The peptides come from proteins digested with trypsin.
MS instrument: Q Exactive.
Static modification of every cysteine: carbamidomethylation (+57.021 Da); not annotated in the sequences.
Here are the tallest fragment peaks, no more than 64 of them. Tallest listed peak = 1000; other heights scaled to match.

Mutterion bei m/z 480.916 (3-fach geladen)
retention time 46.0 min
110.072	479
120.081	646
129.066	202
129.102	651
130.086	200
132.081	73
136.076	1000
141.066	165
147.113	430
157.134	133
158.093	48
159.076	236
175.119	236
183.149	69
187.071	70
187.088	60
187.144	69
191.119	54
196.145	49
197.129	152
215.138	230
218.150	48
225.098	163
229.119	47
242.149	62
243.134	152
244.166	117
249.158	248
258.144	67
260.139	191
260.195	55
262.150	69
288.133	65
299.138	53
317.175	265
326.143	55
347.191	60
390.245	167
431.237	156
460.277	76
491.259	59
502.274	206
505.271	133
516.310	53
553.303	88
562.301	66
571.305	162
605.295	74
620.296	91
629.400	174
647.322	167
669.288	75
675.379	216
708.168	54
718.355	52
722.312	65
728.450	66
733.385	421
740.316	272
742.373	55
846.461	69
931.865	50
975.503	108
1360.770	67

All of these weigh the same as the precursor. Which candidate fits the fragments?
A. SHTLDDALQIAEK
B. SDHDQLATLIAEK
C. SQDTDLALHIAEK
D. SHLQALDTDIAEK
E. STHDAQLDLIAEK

A, that is, SHTLDDALQIAEK. Matched ions (b and y): 7 for A, 3 for B, 3 for C, 5 for D and 4 for E.

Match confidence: high, 99%
Fragment annotation: imm. H at 110.072; y1-H2O at 129.102; y1-NH3 at 130.086; y1 at 147.113; b2 at 225.098; y2-H2O at 258.144; b3 at 326.143; y3 at 347.191; y4 at 460.277; y5-NH3 at 571.305; b6 at 669.288; b7-H2O at 722.312; b7 at 740.316